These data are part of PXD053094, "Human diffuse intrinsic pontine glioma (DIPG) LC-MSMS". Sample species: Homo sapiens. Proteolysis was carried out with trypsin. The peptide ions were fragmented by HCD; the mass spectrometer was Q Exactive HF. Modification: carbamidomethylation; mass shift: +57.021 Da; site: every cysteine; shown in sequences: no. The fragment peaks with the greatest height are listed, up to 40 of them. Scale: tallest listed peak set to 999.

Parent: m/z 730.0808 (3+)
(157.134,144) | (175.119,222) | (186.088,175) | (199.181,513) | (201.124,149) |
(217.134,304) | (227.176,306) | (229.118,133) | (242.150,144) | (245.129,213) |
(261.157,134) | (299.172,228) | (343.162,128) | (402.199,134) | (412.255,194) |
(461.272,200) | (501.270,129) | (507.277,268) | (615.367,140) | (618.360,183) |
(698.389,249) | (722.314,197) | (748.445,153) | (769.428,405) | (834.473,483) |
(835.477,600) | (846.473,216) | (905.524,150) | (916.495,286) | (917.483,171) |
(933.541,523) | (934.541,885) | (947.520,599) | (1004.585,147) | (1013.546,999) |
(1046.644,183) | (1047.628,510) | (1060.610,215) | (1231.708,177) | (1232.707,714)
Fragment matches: 175.119 (y1 +R), 618.360 (y5), 846.473 (y7 +DL), 947.520 (y8 +T), 1060.610 (y9 +I), 402.199 (b4), 501.270 (b5 +V), 835.477 (y15-H2O²⁺)
Proposed peptides:
* SSNLVLQVSSLITDLQTITR (high)
Molecular formula: C94H166N26O33
Calculated mass: 2187.2111 Da
Mass error: +4.3 ppm
Cleavages seen: 7 of 19
Species: Homo sapiens
Neutral mass: 2187.221 Da
Order not shown by the fragments: S1-L4, L6-L11, D14-L15, Q16-T19